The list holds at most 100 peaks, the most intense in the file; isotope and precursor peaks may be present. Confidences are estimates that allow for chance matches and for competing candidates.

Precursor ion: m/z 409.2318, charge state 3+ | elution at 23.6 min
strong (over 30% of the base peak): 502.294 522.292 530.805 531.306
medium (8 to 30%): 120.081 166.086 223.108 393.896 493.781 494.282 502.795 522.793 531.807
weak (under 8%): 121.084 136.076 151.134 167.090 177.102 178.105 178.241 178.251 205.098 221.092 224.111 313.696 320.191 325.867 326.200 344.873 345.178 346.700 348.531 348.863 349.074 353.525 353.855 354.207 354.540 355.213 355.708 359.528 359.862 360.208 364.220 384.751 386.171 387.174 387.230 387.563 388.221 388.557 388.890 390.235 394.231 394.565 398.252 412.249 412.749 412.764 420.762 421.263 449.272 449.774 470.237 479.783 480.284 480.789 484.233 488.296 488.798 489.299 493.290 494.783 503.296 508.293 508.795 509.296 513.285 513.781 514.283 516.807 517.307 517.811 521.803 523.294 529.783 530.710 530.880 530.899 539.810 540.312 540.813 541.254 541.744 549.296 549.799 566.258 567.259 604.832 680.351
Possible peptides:
#1 KRQGRTLYGF: probable
Calculated monoisotopic mass: 1224.6727 Da; Precursor mass error: +0.7 ppm; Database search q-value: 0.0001; Species: Homo sapiens; Measured neutral mass: 1224.674 Da
Fragment assignments: {"166.086": "y1", "223.108": "y2", "386.171": "y3", "549.296": "y9^2", "313.696": "b5^2", "364.220": "b6^2", "420.762": "b7^2", "502.294": "b8^2", "530.805": "b9^2", "205.098": "y2-H2O", "355.708": "b6-NH3^2", "412.249": "b7-NH3^2", "493.290": "b8-H2O^2", "493.781": "b8-NH3^2", "521.803": "b9-H2O^2", "522.292": "b9-NH3^2", "221.092": "int(YG)", "120.081": "imm. F", "136.076": "imm. Y", "121.084": "imm. F+i", "167.090": "y1+i", "224.111": "y2+i", "387.174": "y3+i", "412.749": "b7-NH3^2+i", "421.263": "b7^2+i", "494.282": "b8-NH3^2+i", "494.783": "b8-NH3^2+2i", "502.795": "b8^2+i", "503.296": "b8^2+2i", "522.793": "b9-NH3^2+i", "523.294": "b9-NH3^2+2i", "531.306": "b9^2+i", "531.807": "b9^2+2i", "549.799": "y9^2+i"}

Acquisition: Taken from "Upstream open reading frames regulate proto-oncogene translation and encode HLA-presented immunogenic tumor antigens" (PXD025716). Organism(s): Homo sapiens. No digest: the peptides were measured without adding a protease. Fragmented using CID.